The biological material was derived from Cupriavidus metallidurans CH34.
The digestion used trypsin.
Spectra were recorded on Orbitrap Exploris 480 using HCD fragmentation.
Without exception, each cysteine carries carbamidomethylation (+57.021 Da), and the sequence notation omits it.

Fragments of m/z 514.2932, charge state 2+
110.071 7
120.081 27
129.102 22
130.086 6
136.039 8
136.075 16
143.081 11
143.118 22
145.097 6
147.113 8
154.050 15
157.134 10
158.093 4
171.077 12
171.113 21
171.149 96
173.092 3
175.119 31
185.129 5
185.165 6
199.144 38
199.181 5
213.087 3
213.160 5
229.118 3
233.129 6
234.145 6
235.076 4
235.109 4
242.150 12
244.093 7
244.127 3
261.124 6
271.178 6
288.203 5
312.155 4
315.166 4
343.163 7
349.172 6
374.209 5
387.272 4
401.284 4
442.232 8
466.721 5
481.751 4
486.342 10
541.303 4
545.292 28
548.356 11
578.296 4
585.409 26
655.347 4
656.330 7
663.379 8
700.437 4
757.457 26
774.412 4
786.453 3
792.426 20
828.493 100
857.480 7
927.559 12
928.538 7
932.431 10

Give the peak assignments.
y1: 147.113
y2: 234.145
y3: 349.172
y5: 545.292
y8: 857.480
b2: 171.113
b3: 242.150
y1-H2O: 129.102
y1-NH3: 130.086
y6-H2O: 655.347
y6-NH3: 656.330
a2: 143.118

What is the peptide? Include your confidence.
#1 VAALQPVDSK: high

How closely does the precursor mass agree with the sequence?
The theoretical value, m/z 514.2928, yields a relative error of +0.9 ppm.

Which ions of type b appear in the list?
b2 and b3.